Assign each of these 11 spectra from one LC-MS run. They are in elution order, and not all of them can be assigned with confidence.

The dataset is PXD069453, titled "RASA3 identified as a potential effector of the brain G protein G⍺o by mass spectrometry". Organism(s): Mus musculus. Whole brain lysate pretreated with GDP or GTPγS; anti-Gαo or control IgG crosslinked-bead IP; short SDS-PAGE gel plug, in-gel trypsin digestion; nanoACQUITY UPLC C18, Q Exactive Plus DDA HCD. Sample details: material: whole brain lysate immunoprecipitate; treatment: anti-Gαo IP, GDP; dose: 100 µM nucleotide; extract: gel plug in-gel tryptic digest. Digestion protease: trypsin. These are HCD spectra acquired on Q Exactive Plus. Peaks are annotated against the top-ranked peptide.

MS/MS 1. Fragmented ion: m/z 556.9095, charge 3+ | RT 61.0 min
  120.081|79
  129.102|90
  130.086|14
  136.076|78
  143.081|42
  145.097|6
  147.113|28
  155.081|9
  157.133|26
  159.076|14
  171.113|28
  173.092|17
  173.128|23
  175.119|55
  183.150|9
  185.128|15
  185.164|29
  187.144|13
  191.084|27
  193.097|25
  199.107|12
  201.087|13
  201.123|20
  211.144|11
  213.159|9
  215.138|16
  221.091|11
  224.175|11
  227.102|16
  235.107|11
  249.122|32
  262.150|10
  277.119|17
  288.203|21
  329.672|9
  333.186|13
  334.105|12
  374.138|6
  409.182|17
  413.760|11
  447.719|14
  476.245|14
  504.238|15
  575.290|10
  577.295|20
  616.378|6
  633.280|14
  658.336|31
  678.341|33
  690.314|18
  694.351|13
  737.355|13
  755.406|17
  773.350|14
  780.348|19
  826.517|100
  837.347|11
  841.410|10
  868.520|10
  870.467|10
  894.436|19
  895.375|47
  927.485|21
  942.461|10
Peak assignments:
y1 175.12
y2 262.15
y3 333.19
y5 575.29
y6 690.31
y7 837.35
b2 277.12
y7-CH4SO 773.35
a2 249.12
immonium F 120.08
Interpretation: FESLEPEM[Oxidation]N[Deamidated]NQASR
Certainty: 75%
Other candidates: nothing close

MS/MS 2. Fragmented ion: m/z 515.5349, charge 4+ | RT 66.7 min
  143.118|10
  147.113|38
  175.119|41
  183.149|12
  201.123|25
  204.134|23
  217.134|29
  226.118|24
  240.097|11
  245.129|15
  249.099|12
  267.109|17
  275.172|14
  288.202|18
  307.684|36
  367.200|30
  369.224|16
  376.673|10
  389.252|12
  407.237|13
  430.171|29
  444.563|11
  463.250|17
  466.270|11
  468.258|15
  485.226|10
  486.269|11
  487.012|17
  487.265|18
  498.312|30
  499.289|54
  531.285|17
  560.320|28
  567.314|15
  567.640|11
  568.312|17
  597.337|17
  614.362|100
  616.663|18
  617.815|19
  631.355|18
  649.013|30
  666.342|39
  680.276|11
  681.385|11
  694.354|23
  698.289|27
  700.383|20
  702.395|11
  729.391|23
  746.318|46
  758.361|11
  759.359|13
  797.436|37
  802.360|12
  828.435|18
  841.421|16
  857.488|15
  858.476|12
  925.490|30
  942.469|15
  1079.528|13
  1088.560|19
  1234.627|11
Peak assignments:
y1 147.11
y3 389.25
y5 614.36
y5++ 307.68
y6 729.39
y7 857.49
y14+++ 567.64
y15+++ 616.66
y16+++ 649.01
y16++++ 487.01
y5-NH3 597.34
a2 183.15
PQNK internal 468.26
y16++++ 13C 487.27
Interpretation: IPFIRPADQYKDPQNKK as its M+1 isotope
Certainty: 99%
Other candidates: nothing close

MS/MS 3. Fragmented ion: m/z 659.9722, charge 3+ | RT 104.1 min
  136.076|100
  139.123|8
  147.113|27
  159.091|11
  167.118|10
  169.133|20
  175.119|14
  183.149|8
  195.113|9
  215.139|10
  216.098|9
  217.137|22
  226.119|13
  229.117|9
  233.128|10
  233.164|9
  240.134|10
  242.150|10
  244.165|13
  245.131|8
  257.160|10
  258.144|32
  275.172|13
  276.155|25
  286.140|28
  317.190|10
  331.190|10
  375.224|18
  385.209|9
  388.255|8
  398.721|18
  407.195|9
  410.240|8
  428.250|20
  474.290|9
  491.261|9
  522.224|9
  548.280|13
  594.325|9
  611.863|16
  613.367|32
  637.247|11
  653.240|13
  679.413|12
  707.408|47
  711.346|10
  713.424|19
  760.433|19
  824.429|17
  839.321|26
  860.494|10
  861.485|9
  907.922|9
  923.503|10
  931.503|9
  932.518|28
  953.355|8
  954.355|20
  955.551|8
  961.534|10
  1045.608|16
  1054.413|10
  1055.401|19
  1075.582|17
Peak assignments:
y1 147.11
y2 276.16
y3 407.20
y4 522.22
y5 637.25
y6 839.32
y7 954.36
y8 1055.40
y15++ 907.92
b8 923.50
y2-H2O 258.14
a2 233.13
immonium Y 136.08
immonium W 159.09
Interpretation: YPIEHGIITN[Deamidated]W[Oxidation]DDMEK
Certainty: 75%
Other candidates: nothing close

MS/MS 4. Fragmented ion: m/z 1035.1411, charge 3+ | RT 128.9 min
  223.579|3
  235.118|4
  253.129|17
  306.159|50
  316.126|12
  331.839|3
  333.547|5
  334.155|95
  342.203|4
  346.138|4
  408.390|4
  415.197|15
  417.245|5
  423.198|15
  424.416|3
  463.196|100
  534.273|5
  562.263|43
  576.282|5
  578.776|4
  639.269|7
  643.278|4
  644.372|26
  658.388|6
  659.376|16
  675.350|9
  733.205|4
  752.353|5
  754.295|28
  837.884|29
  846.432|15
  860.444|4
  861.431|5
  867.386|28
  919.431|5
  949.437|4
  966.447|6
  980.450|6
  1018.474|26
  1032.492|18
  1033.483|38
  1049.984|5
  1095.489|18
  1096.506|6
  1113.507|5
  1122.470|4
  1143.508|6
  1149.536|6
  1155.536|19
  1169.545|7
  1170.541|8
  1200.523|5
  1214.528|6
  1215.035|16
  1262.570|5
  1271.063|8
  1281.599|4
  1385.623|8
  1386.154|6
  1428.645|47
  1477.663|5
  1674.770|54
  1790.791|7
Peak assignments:
y3 417.25
y5 658.39
y7 860.44
y9 1032.49
y10 1169.55
y15 1674.77
y15++ 837.88
y18++ 980.45
y20++ 1113.51
y22++ 1214.53
y23++ 1271.06
b2 334.16
b3 463.20
b4 562.26
b5 675.35
b9 1143.51
b10 1200.52
b12 1428.65
y10-H2O++ 576.28
y23-NH3++ 1262.57
a2 306.16
a4 534.27
WE internal 316.13
EVI internal 342.20
WEV internal 415.20
HGID internal 423.20
PTGSYH internal 643.28
y10 13C 1170.54
y22++ 13C 1215.04
Interpretation: FWEVISDEHGIDPTGSYHGDSDLQLER as its M+1 isotope
Certainty: 80%
Other candidates: FWEVISDEHGIDPTGTYHGDSDLQLDR as its M+1 isotope (prob. 10%)

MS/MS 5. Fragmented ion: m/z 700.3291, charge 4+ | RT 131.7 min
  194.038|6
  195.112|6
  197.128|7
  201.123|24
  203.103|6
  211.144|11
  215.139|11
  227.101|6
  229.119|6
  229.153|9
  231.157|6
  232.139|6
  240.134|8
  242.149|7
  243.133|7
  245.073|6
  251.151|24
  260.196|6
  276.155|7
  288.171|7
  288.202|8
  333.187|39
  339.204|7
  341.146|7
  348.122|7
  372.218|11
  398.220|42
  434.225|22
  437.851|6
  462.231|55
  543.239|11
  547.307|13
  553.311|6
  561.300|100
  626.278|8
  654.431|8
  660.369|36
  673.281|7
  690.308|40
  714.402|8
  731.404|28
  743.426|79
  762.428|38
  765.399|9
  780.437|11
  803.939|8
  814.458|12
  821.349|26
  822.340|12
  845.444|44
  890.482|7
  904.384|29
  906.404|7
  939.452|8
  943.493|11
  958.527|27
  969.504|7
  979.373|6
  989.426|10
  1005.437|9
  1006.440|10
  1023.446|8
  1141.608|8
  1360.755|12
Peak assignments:
y2 232.14
y3 333.19
y4 462.23
y5 561.30
y6 660.37
y7 731.40
y8 845.44
y9 958.53
y14++ 765.40
b4 543.24
b5 690.31
b6 821.35
b8 1023.45
b5-NH3 673.28
b7-H2O 904.38
b8-H2O 1005.44
VE-CO internal 201.12
TT internal 203.10
VE internal 229.12
TMD internal 348.12
b8-H2O 13C 1006.44
Interpretation: [Acetyl]-KQEDFMTTMDANEEKINAVVETGR
Certainty: 65%
Other candidates: nothing close

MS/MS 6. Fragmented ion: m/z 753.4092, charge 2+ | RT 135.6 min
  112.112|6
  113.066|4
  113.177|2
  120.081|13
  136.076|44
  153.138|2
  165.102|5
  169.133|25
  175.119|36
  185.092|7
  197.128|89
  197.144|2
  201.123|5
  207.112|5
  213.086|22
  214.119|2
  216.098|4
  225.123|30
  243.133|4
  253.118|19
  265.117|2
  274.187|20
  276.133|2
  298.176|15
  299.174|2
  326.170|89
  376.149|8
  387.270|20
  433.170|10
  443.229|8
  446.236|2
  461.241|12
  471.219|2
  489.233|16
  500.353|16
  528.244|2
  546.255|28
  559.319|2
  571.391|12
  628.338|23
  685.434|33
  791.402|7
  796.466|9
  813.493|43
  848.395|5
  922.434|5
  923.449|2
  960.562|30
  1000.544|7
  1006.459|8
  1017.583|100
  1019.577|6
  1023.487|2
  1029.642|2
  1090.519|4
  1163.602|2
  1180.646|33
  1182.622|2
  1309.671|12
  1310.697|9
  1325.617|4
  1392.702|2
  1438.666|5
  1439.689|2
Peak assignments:
y1 175.12
y2 274.19
y3 387.27
y4 500.35
y5 571.39
y6 685.43
y7 813.49
y8 960.56
y9 1017.58
y10 1180.65
b2 197.13
b3 326.17
b4 489.23
b5 546.26
b9 1006.46
y7-NH3 796.47
b4-H2O 471.22
b5-H2O 528.24
a1 112.11
a2 169.13
a3 298.18
a4 461.24
FQ internal 276.13
immonium F 120.08
immonium Y 136.08
Interpretation: [Delta:H(2)C(2)]-LGEYGFQNALIVR
Certainty: 70%
Other candidates: [Delta:H(2)C(2)]-LGEYGFQNAILVR (prob. 20%)
I/L variants: identical fragment masses.

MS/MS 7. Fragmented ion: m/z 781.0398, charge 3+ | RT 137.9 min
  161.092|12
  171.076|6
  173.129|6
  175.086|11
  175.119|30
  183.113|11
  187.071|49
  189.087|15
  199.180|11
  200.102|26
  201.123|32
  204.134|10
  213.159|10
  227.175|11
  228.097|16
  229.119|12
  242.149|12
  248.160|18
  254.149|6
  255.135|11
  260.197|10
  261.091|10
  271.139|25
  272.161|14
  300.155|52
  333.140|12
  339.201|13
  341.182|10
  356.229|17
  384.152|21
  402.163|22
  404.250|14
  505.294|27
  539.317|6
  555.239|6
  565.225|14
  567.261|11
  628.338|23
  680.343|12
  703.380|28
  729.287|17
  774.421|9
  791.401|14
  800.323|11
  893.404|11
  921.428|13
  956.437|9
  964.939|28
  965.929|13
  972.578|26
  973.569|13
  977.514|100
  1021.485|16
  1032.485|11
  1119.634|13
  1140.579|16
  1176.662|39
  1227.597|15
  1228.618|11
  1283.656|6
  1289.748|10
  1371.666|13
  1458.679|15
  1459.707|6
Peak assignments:
y2 248.16
y15++ 921.43
y16++ 964.94
y17++ 1021.49
b2 187.07
b3 300.16
y16-NH3++ 956.44
a3 272.16
Interpretation: DALLSALSIQNYHLEC[Carbamidomethyl]NETK and a sodium ion in place of a proton (+21.982 Da), position not fixed by the fragments
Certainty: 40%
Other candidates: nothing close

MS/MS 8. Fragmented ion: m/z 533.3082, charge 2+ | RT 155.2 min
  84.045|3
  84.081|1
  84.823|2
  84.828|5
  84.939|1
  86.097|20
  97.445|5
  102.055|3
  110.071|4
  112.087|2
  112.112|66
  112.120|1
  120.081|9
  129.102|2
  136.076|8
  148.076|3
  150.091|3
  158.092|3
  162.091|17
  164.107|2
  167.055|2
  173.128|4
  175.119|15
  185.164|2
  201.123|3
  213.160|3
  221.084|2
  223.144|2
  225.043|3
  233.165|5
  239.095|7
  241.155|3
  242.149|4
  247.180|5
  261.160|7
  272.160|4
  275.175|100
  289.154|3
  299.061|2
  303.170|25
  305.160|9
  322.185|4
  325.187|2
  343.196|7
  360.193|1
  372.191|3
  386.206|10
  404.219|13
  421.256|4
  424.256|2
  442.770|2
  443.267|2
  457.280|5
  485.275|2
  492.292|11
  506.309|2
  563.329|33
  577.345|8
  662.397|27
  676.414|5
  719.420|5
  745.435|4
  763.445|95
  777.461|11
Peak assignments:
y1 175.12
y2 322.19
y3 421.26
y4 492.29
y5 563.33
y6 662.40
y7 763.45
b2 303.17
b3 404.22
y1-NH3 158.09
y2-NH3 305.16
y7-H2O 745.44
b3-H2O 386.21
b4-H2O 485.28
a1 162.09
a2 275.18
TV-CO internal 173.13
TV internal 201.12
VAA internal 242.15
TVA internal 272.16
TVAA internal 343.20
immonium L/I 86.10
immonium R-NH3 112.09
immonium F 120.08
immonium Y 136.08
Interpretation: [Delta:H(2)C(2)]-YLTVAAVFR
Certainty: 85%
Other candidates: nothing close

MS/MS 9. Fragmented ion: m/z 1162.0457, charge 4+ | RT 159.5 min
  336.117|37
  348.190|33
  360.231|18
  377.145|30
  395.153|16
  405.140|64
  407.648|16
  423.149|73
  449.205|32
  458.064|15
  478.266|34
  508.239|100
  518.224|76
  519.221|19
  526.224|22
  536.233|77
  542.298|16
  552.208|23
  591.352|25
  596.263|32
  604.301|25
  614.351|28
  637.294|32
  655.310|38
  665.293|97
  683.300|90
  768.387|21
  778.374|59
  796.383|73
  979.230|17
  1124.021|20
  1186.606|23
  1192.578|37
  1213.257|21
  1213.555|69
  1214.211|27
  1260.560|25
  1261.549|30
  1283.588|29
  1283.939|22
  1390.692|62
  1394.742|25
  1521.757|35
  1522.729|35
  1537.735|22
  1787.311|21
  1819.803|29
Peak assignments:
y4 478.27
y5 591.35
y10 1186.61
y12 1390.69
b3 348.19
b6 683.30
b7 796.38
b6-H2O 665.29
b7-H2O 778.37
a7 768.39
N[Deamidated]GY internal 336.12
DNF internal 377.15
SN[Deamidated]GY internal 423.15
NFQE internal 519.22
PGQQD internal 526.22
Interpretation: FLSN[Deamidated]GYIPIPGQQDKDNFQETM[Oxidation]EAMHIMGFSHEEILSMLK as its M+2 isotope
Certainty: 60%
Other candidates: nothing close

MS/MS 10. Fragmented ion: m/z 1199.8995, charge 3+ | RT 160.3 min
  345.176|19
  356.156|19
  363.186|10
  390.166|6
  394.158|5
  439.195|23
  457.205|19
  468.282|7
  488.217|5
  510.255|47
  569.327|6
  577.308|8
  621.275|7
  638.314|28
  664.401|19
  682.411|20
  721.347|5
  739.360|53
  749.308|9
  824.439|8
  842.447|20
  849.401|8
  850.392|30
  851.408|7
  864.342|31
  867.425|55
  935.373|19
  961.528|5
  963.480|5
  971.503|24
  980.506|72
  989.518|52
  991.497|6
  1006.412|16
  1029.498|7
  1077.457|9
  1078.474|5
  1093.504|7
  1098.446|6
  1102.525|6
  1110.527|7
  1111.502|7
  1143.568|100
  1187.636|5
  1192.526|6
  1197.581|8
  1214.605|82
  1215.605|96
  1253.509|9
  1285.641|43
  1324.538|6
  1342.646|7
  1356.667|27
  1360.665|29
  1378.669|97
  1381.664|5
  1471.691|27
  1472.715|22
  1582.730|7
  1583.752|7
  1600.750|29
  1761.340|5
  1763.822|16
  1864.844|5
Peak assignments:
y3 363.19
y4 510.26
y5 638.31
y6 739.36
y7 867.43
y8 980.51
y9 1143.57
y10 1214.61
y11 1285.64
y12 1356.67
y13 1471.69
y14 1600.75
y15 1763.82
y16 1864.84
b4 468.28
b5 569.33
b6 682.41
b7 842.45
b8 989.52
b10 1215.61
b11 1378.67
b21++ 1192.53
y3-H2O 345.18
y6-H2O 721.35
y7-H2O 849.40
y7-NH3 850.39
y8-NH3 963.48
y14-H2O 1582.73
b6-H2O 664.40
b7-H2O 824.44
b8-H2O 971.50
b10-H2O 1197.58
b11-H2O 1360.67
PGSN internal 356.16
PEY internal 390.17
TYE internal 394.16
PGSNT internal 457.21
Interpretation: [Acetyl]-KSPLTIC[Carbamidomethyl]FPEYPGSNTYEDAAAYIQTQFESK
Certainty: 85%
Other candidates: nothing close

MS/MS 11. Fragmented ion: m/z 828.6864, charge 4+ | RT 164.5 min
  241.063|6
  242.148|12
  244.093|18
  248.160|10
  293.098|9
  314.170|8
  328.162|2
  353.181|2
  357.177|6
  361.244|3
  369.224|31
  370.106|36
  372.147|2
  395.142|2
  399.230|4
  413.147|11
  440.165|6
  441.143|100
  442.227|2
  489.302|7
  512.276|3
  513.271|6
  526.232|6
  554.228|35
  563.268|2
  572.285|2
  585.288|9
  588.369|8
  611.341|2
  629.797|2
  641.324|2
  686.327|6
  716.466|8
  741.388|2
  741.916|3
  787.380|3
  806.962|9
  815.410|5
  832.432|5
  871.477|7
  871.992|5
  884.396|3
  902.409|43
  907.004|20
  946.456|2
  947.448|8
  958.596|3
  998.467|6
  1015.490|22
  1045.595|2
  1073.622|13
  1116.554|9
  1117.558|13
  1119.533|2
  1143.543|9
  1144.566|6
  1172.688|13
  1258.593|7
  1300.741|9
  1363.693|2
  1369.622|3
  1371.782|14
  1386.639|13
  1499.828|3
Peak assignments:
y2 248.16
y3 361.24
y4 489.30
y5 588.37
y6 716.47
y8 958.60
y9 1073.62
y10 1172.69
y11 1300.74
y12 1371.78
y13 1499.83
y14++ 806.96
y15++ 871.48
y16++ 907.00
b3 399.23
b5 585.29
b6 686.33
b7 787.38
b8 902.41
b9 1015.49
b10 1143.54
b10++ 572.29
b11 1258.59
b11++ 629.80
b12 1386.64
y13-NH3++ 741.92
b8-H2O 884.40
b9-NH3 998.47
b10-H2O++ 563.27
b12-NH3 1369.62
LQ internal 242.15
QD internal 244.09
IAE internal 314.17
QAQ internal 328.16
DLQ internal 357.18
QIAE internal 442.23
Interpretation: [Acetyl]-KLDGETTDLQDQIAELQAQVDELKVQLTK
Certainty: 75%
Other candidates: nothing close